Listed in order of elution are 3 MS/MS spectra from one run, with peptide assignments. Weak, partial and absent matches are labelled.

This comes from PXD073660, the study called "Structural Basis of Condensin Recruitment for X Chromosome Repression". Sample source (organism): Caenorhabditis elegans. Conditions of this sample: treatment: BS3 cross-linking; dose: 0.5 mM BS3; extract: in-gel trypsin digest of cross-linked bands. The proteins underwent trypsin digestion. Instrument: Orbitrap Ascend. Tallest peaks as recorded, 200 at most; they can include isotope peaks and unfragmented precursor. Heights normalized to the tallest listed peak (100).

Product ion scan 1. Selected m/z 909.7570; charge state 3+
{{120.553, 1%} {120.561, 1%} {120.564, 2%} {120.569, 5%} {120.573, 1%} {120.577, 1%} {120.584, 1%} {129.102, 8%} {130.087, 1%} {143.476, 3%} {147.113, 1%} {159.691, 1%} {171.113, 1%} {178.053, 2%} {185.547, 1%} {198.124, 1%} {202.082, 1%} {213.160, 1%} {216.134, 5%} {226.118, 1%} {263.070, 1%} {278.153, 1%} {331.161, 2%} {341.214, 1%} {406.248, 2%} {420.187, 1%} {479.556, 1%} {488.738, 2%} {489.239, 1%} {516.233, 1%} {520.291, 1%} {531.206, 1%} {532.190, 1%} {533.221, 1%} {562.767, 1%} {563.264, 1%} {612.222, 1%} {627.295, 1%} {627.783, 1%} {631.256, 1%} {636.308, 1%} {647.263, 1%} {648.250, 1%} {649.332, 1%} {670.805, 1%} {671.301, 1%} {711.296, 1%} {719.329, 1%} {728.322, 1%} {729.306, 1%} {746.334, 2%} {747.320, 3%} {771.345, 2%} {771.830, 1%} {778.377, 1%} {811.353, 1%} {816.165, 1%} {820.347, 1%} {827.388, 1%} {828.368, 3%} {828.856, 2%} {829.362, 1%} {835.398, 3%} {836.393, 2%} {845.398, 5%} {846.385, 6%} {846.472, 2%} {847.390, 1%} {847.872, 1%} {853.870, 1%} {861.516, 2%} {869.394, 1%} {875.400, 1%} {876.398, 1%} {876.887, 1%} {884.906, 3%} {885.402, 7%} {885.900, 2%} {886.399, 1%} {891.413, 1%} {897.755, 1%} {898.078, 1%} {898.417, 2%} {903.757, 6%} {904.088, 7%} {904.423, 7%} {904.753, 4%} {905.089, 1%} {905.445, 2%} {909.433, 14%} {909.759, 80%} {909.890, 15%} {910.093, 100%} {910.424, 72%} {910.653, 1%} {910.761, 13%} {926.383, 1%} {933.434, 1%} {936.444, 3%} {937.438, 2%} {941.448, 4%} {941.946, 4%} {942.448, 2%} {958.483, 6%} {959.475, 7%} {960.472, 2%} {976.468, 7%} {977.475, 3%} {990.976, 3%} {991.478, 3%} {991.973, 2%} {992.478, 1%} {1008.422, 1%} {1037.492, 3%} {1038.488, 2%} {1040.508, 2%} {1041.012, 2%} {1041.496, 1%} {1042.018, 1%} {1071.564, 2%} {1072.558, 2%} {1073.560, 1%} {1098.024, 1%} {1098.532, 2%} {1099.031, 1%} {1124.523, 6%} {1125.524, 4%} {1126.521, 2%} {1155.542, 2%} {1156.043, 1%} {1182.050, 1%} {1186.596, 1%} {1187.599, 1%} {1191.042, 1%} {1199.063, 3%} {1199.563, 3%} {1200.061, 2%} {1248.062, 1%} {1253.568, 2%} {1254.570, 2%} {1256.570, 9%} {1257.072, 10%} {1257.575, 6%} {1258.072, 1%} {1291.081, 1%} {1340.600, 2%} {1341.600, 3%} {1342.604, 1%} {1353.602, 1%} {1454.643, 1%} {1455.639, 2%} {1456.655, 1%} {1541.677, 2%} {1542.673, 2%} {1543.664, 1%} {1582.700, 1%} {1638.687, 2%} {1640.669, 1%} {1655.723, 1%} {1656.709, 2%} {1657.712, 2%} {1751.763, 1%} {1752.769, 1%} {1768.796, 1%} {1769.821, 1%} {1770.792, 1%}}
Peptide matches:
1. SKDSN[+0.9840]DVVILNSNSESTTGEENKMK (firm, 98%)
Precursor error: -2.2 ppm
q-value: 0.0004
Fragment assignments: y1-H2O at 129.102 | y1-NH3 at 130.087 | y1 at 147.113 | b2-H2O at 198.124 | internal-NS at 202.082 | internal-VI at 213.160 | b2 at 216.134 | y2 at 278.153 | b3 at 331.161 | y3 at 406.248 | y4 at 520.291 | b5 at 533.221 | y10²⁺ at 562.767 | y10²⁺ isotope at 563.264 | y11²⁺ at 627.295 | b6 at 648.250 | y5 at 649.332 | y12²⁺ at 670.805 | y12²⁺ isotope at 671.301 | b7-H2O at 729.306 | b7 at 747.320 | y14²⁺ at 771.345 | y6 at 778.377 | y15²⁺ at 828.368 | y7 at 835.398 | b8 at 846.385 | b8 isotope at 847.390 | y16-NH3²⁺ at 876.398 | y16²⁺ at 884.906 | y16²⁺ isotope at 885.402 | y16²⁺ 2nd isotope at 885.900 | y16²⁺ 3rd isotope at 886.399 | p-H2O³⁺ at 903.757 | p-H2O³⁺ isotope at 904.088 | p-H2O³⁺ 2nd isotope at 904.423 | p-H2O³⁺ 3rd isotope at 904.753 | p³⁺ at 909.759 | p³⁺ isotope at 910.093 | p³⁺ 2nd isotope at 910.424 | p³⁺ 3rd isotope at 910.761 | y8 at 936.444 | y17²⁺ at 941.448 | y17²⁺ isotope at 941.946 | y17²⁺ 2nd isotope at 942.448 | b9 at 959.475 | b9 isotope at 960.472 | y18²⁺ at 990.976 | y18²⁺ isotope at 991.478 | y18²⁺ 2nd isotope at 991.973 | y18²⁺ 3rd isotope at 992.478 | y9 at 1037.492 | y9 isotope at 1038.488 | y19²⁺ at 1040.508 | y19²⁺ isotope at 1041.012 | b10 at 1072.558 | b10 isotope at 1073.560 | y20²⁺ at 1098.024 | y20²⁺ isotope at 1098.532 | y20²⁺ 2nd isotope at 1099.031 | y10 at 1124.523 | y10 isotope at 1125.524 | y10 2nd isotope at 1126.521 | y21²⁺ at 1155.542 | y21²⁺ isotope at 1156.043 | b11 at 1186.596 | b11 isotope at 1187.599 | y22²⁺ at 1199.063 | y22²⁺ isotope at 1199.563 | y22²⁺ 2nd isotope at 1200.061 | y23-NH3²⁺ at 1248.062 | y11 at 1253.568 | y11 isotope at 1254.570 | y23²⁺ at 1256.570 | y23²⁺ isotope at 1257.072 | y23²⁺ 2nd isotope at 1257.575 | y23²⁺ 3rd isotope at 1258.072 | b24²⁺ at 1291.081 | y12 at 1340.600 | y12 isotope at 1341.600 | y12 2nd isotope at 1342.604 | y13 at 1454.643 | y13 isotope at 1455.639 | y14 at 1541.677 | y14 isotope at 1542.673 | y14 2nd isotope at 1543.664 | y15-NH3 at 1638.687 | y15 at 1655.723 | y16-NH3 at 1751.763 | y16-NH3 isotope at 1752.769 | y16 at 1768.796

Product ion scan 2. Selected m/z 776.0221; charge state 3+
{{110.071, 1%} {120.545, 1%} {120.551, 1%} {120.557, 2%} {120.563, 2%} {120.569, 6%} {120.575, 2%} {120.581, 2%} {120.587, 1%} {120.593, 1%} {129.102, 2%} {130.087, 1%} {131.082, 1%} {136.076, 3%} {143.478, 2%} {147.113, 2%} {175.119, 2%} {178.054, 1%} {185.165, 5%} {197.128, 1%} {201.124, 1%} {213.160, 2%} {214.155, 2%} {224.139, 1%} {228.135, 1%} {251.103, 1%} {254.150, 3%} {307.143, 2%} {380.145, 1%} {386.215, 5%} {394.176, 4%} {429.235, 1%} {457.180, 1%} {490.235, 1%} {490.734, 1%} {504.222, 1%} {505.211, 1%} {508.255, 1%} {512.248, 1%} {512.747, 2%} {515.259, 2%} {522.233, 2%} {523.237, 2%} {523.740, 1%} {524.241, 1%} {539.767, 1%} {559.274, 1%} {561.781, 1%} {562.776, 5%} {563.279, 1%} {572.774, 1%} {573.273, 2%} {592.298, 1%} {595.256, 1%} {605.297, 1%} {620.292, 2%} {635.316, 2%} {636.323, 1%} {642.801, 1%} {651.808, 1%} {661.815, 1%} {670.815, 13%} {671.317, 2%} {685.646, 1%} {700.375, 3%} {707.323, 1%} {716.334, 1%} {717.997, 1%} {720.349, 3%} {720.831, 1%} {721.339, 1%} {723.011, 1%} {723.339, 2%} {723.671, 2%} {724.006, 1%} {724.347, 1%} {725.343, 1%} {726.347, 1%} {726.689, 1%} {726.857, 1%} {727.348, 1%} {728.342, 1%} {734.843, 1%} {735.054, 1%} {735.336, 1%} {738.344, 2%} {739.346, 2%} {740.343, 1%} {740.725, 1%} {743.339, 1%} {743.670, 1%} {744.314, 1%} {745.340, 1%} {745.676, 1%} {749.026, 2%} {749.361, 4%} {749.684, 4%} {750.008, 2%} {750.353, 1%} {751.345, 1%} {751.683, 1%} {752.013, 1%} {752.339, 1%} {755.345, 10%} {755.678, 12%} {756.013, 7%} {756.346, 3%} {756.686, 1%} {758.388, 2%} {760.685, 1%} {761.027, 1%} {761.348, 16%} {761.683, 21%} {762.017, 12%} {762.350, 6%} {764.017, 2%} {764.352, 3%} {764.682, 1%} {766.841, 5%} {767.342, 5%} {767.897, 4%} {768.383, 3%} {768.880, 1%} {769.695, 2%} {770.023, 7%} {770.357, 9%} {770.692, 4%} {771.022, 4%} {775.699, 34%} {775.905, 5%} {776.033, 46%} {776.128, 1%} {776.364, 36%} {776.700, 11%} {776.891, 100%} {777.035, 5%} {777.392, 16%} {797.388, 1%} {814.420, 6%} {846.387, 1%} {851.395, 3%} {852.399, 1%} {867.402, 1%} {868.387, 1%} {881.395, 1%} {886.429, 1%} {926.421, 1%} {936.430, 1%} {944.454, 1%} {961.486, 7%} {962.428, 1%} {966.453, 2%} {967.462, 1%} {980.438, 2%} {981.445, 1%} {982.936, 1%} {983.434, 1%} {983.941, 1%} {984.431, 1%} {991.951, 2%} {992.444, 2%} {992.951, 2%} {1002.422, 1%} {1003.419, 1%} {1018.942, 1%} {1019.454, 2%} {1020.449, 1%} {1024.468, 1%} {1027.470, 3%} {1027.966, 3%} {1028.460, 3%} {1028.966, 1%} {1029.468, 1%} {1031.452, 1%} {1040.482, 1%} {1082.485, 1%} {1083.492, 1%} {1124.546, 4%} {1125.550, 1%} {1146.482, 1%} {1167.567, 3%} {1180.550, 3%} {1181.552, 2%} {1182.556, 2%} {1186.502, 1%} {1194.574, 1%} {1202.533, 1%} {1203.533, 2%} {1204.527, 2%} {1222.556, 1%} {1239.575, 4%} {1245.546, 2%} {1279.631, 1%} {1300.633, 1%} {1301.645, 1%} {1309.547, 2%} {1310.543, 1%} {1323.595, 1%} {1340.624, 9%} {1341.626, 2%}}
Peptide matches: no reliable match

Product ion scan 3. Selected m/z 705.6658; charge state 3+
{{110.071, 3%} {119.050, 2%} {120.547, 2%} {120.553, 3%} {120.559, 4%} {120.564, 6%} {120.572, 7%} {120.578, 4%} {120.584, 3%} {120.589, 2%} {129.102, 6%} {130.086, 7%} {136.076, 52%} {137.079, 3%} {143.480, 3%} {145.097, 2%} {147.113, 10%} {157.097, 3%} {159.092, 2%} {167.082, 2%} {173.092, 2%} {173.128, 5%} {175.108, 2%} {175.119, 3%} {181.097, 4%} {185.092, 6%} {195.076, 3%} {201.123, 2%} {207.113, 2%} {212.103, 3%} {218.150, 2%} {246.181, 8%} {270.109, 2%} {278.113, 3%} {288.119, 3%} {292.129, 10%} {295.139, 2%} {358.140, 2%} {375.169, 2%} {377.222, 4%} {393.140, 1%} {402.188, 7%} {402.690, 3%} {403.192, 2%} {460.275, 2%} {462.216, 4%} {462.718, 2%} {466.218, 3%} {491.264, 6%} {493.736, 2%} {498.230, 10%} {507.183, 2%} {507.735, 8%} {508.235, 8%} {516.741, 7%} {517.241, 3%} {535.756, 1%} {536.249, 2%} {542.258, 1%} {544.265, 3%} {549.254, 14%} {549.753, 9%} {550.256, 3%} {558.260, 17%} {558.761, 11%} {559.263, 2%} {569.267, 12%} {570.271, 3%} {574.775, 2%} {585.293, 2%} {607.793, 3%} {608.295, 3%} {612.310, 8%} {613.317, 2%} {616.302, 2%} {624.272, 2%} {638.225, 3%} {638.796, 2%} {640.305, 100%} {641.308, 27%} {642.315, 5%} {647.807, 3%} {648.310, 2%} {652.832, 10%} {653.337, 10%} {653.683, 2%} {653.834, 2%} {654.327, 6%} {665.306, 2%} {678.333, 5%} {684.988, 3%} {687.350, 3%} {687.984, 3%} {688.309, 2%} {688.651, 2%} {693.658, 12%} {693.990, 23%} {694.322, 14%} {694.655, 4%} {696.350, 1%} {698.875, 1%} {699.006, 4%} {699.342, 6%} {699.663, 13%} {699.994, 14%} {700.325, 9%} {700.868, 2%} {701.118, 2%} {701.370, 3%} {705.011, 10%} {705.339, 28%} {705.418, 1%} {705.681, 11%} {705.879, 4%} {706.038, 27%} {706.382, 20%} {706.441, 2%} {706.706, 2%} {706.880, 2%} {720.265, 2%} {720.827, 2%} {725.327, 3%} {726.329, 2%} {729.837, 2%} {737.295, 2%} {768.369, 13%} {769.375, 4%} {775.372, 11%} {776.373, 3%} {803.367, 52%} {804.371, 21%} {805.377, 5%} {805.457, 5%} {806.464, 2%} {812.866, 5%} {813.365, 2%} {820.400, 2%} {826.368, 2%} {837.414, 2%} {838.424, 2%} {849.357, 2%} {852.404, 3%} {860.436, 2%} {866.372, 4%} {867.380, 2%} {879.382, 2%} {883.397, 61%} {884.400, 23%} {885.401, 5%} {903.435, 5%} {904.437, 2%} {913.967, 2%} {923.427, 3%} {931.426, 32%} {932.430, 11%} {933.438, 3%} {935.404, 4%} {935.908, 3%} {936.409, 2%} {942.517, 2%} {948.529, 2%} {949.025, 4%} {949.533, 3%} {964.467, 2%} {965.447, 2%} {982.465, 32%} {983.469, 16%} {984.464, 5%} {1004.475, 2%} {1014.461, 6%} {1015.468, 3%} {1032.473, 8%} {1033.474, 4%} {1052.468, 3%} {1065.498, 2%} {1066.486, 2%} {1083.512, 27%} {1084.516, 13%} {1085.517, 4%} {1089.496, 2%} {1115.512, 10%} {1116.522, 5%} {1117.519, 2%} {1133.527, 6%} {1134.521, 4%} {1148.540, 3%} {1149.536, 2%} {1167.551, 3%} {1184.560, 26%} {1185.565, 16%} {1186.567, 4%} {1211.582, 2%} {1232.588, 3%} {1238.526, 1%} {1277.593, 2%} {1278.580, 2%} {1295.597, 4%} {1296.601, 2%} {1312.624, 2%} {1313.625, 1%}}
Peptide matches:
1. [+26.0157]-READAAYQTTVDNYNMVK (speculative, 35%)
Fragment assignments: y1-H2O at 129.102 | y1-NH3 at 130.086 | immonium Y at 136.076 | immonium Y isotope at 137.079 | y1 at 147.113 | internal-TV-CO at 173.128 | internal-TV at 201.123 | y2 at 246.181 | internal-NY at 278.113 | internal-YQ at 292.129 | b2-NH3 at 295.139 | y3 at 377.222 | internal-DNY at 393.140 | b7²⁺ at 402.188 | b7²⁺ isotope at 402.690 | b7²⁺ 2nd isotope at 403.192 | b8²⁺ at 466.218 | y4 at 491.264 | b4 at 498.230 | internal-DNYN at 507.183 | b9-H2O²⁺ at 507.735 | b9-H2O²⁺ isotope at 508.235 | b9²⁺ at 516.741 | b9²⁺ isotope at 517.241 | y9²⁺ at 542.258 | b10-H2O²⁺ at 558.260 | b10-H2O²⁺ isotope at 558.761 | b10-H2O²⁺ 2nd isotope at 559.263 | b5 at 569.267 | b5 isotope at 570.271 | b11-H2O²⁺ at 607.793 | b11-H2O²⁺ isotope at 608.295 | a6 at 612.310 | a6 isotope at 613.317 | b6 at 640.305 | b6 isotope at 641.308 | b6 2nd isotope at 642.315 | y11-H2O²⁺ at 647.807 | y11-H2O²⁺ isotope at 648.310 | y5 at 654.327 | b12-H2O²⁺ at 665.306 | p-H2O³⁺ at 699.663 | p-H2O³⁺ isotope at 699.994 | p-H2O³⁺ 2nd isotope at 700.325 | y12-NH3²⁺ at 729.837 | y6 at 768.369 | y6 isotope at 769.375 | a7 at 775.372 | a7 isotope at 776.373 | b7 at 803.367 | b7 isotope at 804.371 | b7 2nd isotope at 805.377 | b14²⁺ at 812.866 | b14²⁺ isotope at 813.365 | y7-NH3 at 866.372 | y7-NH3 isotope at 867.380 | y7 at 883.397 | y7 isotope at 884.400 | y7 2nd isotope at 885.401 | a8 at 903.435 | a8 isotope at 904.437 | b8 at 931.426 | b8 isotope at 932.430 | b8 2nd isotope at 933.438 | b16²⁺ at 935.404 | b16²⁺ isotope at 935.908 | b16²⁺ 2nd isotope at 936.409 | y8-NH3 at 965.447 | y8 at 982.465 | y8 isotope at 983.469 | y8 2nd isotope at 984.464 | a9 at 1004.475 | b9-H2O at 1014.461 | b9-H2O isotope at 1015.468 | b9 at 1032.473 | b9 isotope at 1033.474 | y9-H2O at 1065.498 | y9-NH3 at 1066.486 | y9 at 1083.512 | y9 isotope at 1084.516 | y9 2nd isotope at 1085.517 | b10-H2O at 1115.512 | b10-H2O isotope at 1116.522 | b10-H2O 2nd isotope at 1117.519 | b10 at 1133.527 | b10 isotope at 1134.521 | y10 at 1184.560 | y10 isotope at 1185.565 | y10 2nd isotope at 1186.567 | b11 at 1232.588 | y11-NH3 at 1295.597 | y11-NH3 isotope at 1296.601 | y11 at 1312.624 | y11 isotope at 1313.625